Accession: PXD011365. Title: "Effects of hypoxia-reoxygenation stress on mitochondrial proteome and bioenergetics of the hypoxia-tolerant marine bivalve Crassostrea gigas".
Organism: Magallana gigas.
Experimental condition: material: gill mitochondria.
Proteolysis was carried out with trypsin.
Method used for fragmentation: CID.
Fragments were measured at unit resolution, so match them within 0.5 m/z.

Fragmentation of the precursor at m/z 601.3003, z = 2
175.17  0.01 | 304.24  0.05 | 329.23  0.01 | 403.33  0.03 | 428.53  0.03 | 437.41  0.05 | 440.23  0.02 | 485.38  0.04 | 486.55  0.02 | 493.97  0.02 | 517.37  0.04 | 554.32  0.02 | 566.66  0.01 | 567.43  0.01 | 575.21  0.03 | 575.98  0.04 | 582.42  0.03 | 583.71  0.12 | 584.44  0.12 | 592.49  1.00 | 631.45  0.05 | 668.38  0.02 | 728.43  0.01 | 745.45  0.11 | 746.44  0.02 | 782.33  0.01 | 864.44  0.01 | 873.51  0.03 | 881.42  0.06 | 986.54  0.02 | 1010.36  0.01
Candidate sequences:
1. QSLQNNNVER 0.99
Chemical formula: C47H80N18O19; Error: +1.1 ppm; Intensity explained: 75%; Backbone bonds with an ion: 8 of 9; Measured neutral mass: 1200.586 Da; Order not shown by the fragments: Q1-S2
Assigned peaks: 175.17 [y1], 304.24 [y2], 329.23 [b3], 403.33 [y3], 437.41 [y7^2], 493.97 [y8^2], 517.37 [y4], 554.32 [b5-NH3], 592.49 [precursor-H2O^2], 631.45 [y5], 668.38 [b6-NH3], 745.45 [y6], 746.44 [y6 13C], 873.51 [y7], 881.42 [b8-NH3], 986.54 [y8]